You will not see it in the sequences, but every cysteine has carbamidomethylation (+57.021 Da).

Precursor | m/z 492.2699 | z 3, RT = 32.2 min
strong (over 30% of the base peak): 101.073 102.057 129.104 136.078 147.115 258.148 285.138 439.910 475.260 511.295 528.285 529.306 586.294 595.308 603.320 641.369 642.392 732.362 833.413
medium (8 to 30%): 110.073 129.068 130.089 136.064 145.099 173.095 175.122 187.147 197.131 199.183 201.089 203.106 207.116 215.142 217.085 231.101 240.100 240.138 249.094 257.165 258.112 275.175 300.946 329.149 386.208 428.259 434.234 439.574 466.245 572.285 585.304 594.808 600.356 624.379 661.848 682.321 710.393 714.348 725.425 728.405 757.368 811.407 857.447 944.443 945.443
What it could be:
1. KEGLTITEQAEQK - 99%
Modifications: none
Theoretical neutral mass: 1473.7675 Da
Explained intensity: 48%
Backbone bonds with an ion: 9 of 12
Protein match: UPF0291 protein RAK27_05765 (RAK27_05765, A0AAW9K454)
Protein's organism: Carnobacterium maltaromaticum
Observed mass: 1473.788 Da
Interpreted peaks:
- y1, 147.12
- y2, 275.18
- y4, 475.26
- y5, 603.32
- y6, 732.36
- y7, 833.41
- b2, 258.15
- b4, 428.26
- b5, 529.31
- b6, 642.39
- y1-H2O, 129.10
- y1-NH3, 130.09
- y2-H2O, 257.17
- y3-H2O, 386.21
- y5-H2O, 585.30
- y5-NH3, 586.29
- y6-H2O, 714.35
- b2-H2O, 240.14
- b5-H2O, 511.30
- b6-H2O, 624.38
- b7-H2O, 725.43
- internal-EQA, 329.15
- imm Q, 101.07
- imm E, 102.06

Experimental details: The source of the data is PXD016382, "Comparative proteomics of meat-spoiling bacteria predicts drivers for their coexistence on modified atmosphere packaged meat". Experimental condition: material: bacterial cells; medium: meat simulation medium; time: exponential growth phase. Proteins were subjected to digestion with trypsin. Setup: Q Exactive HF-X, HCD.